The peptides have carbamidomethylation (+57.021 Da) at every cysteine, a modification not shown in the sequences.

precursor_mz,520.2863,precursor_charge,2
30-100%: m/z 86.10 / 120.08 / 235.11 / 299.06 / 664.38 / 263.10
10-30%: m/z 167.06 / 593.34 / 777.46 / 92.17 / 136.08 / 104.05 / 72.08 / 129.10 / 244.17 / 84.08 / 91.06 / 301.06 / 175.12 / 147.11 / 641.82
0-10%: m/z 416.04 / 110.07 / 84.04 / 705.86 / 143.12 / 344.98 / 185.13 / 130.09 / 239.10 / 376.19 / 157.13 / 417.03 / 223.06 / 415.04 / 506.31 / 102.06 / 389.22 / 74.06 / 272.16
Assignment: DFLASLAFR - 0.99
Modified residues: none; Formula: C49H74N12O13; Matched intensity: 55%; From protein: Tyrosine 3-monooxygenase (Th, P24529); Location: 299-307; Taxon: Mus musculus; Residues whose order the peaks leave open: D1-F2, L6-F8
Ion assignments: {"175.12": "y_1", "506.31": "y_4", "593.34": "y_5", "664.38": "y_6", "777.46": "y_7", "263.10": "b_2", "376.19": "b_3", "235.11": "a_2", "157.13": "int LA-CO", "185.13": "int LA", "272.16": "int LAS", "86.10": "imm L/I", "120.08": "imm F"}

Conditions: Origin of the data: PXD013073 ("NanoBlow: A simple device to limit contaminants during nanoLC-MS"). Sampled organism(s): Mus musculus. Recorded for this sample: material: brain tryptic digest; dose: 100 ng peptide injected. Protease for the digest: trypsin. Spectra were acquired by HCD fragmentation; the instrument was Q Exactive.